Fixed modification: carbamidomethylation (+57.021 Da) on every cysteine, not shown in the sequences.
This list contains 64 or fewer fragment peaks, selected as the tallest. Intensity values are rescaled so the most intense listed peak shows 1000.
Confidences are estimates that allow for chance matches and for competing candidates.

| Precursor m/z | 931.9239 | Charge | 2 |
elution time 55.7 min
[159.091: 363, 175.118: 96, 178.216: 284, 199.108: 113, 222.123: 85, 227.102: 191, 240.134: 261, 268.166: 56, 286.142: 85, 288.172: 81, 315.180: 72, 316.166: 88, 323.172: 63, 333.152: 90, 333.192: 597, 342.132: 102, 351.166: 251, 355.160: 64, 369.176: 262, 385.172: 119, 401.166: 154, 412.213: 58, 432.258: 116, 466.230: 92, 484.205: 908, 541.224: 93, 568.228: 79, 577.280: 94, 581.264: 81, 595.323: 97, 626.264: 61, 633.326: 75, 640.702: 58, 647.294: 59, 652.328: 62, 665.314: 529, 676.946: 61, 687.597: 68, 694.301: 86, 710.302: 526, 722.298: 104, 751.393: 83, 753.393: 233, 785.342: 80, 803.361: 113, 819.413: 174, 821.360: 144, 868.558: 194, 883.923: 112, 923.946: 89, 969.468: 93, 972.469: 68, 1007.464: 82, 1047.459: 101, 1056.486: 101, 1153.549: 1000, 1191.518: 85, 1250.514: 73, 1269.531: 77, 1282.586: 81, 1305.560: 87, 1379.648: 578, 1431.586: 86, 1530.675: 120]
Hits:
#1 [-18.0106]-EKEDPEPSTDGTYVWK, probability 0.70
Precursor neutral mass: 1861.833 Da
Peak assignments:
[159.091: 363 imm W, 175.118: 96 none, 178.216: 284 none, 199.108: 113 internal PE-CO, 222.123: 85 b2-H2O, 227.102: 191 internal PE, 240.134: 261 b2, 268.166: 56 none, 286.142: 85 internal PST, 288.172: 81 none, 315.180: 72 y2-H2O, 316.166: 88 y2-NH3, 323.172: 63 none, 333.152: 90 none, 333.192: 597 y2, 342.132: 102 internal EDP, 351.166: 251 b3-H2O, 355.160: 64 none, 369.176: 262 b3, 385.172: 119 none, 401.166: 154 internal PSTD, 412.213: 58 none, 432.258: 116 y3, 466.230: 92 none, 484.205: 908 b4, 541.224: 93 none, 568.228: 79 none, 577.280: 94 y10++, 581.264: 81 b5, 595.323: 97 y4, 626.264: 61 b12-NH3++, 633.326: 75 none, 640.702: 58 none, 647.294: 59 none, 652.328: 62 none, 665.314: 529 none, 676.946: 61 none, 687.597: 68 none, 694.301: 86 none, 710.302: 526 b6, 722.298: 104 none, 751.393: 83 none, 753.393: 233 y6, 785.342: 80 none, 803.361: 113 y14-H2O++, 819.413: 174 none, 821.360: 144 none, 868.558: 194 none, 883.923: 112 none, 923.946: 89 none, 969.468: 93 y8, 972.469: 68 none, 1007.464: 82 none, 1047.459: 101 none, 1056.486: 101 y9, 1153.549: 1000 y10, 1191.518: 85 none, 1250.514: 73 b12-H2O, 1269.531: 77 none, 1282.586: 81 y11, 1305.560: 87 none, 1379.648: 578 y12, 1431.586: 86 b13, 1530.675: 120 b14]

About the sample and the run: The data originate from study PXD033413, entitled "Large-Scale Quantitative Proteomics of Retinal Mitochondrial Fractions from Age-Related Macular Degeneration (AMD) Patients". The sample was taken from Homo sapiens. Sample conditions: material: retinal pigment epithelium, organelle-enriched fraction; clinical group: early AMD (Minnesota Grading System stage 2). Proteolytic enzyme: trypsin. The experiment used Orbitrap Fusion Lumos as its mass spectrometer.